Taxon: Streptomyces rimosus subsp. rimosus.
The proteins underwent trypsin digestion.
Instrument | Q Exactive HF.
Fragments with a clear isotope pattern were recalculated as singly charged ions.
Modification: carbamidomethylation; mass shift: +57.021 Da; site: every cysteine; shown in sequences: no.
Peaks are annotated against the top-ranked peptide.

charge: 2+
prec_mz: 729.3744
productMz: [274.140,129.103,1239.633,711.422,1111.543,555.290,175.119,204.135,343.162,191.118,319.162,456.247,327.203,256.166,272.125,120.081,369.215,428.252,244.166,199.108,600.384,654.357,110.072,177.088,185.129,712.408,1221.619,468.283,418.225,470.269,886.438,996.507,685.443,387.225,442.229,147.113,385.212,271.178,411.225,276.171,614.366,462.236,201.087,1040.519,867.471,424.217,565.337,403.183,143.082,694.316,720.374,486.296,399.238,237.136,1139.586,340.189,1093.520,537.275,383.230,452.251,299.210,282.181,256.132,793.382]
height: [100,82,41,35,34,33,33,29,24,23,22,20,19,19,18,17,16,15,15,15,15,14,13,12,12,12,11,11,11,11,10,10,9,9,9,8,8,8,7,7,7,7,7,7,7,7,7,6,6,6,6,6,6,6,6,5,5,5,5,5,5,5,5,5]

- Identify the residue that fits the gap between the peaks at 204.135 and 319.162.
  Gap 115.027: aspartate (D), residue mass 115.027.

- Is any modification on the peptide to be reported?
  The answer is no.

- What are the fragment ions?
  - y1, 147.11
- y2, 204.14
- y3, 319.16
- y5, 555.29
- y6, 654.36
- y8, 867.47
- y9, 996.51
- y10, 1111.54
- y11, 1239.63
- b4, 462.24
- b9, 1040.52
- b10, 1139.59
- y1-H2O, 129.10
- y5-H2O, 537.28
- y10-H2O, 1093.52
- y11-H2O, 1221.62
- b8-NH3, 886.44
- a2, 191.12
- precursor-H2O(2+), 720.37
- internal-VDG, 272.13
- internal-ENV, 343.16
- internal-ENVV, 442.23
- immonium H, 110.07
- immonium F, 120.08

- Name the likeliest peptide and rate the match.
  AFKDENVVHVDGK 0.99

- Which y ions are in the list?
  y1, y2, y3, y5, y6, y8, y9, y10 and y11.